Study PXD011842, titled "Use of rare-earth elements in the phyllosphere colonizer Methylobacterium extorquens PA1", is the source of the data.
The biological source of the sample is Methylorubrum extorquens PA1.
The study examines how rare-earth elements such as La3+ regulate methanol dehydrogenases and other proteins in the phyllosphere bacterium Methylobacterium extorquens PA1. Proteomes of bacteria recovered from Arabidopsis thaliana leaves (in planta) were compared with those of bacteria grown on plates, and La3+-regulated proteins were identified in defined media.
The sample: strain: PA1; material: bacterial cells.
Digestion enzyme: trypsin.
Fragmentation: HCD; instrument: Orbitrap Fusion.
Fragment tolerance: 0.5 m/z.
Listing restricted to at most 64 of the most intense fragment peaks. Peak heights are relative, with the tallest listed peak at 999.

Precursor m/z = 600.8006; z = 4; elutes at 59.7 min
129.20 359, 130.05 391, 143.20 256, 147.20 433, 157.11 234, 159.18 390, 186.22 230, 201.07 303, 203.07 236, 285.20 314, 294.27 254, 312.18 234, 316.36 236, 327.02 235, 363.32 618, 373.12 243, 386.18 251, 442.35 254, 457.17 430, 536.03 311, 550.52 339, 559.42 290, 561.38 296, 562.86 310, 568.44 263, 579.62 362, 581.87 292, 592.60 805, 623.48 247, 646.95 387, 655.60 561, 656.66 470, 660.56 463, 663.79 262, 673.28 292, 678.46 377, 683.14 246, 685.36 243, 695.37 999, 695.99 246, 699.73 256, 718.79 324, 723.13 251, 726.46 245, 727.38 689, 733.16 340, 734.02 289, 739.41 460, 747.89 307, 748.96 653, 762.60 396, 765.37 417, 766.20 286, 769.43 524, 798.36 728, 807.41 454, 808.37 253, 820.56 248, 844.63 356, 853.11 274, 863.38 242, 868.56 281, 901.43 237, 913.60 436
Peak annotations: 129.20 [y1-H2O] | 147.20 [y1] | 159.18 [immonium W] | 294.27 [y2] | 457.17 [y3] | 559.42 [b5-H2O] | 568.44 [y4-NH3] | 655.60 [y10++] | 678.46 [b6] | 727.38 [y6] | 747.89 [y12++] | 807.41 [b7] | 808.37 [b7 13C] | 853.11 [y14-H2O++] | 913.60 [y7]
Top hit: KTFVTTEVGQHQMWAAQYFK
Assignment confidence: 99%
Mods: none
Elemental formula: C111H162N28O30S
Theoretical neutral mass: 2399.1732 Da
Share of listed intensity explained: 25%
Bonds covered: 9 of 19
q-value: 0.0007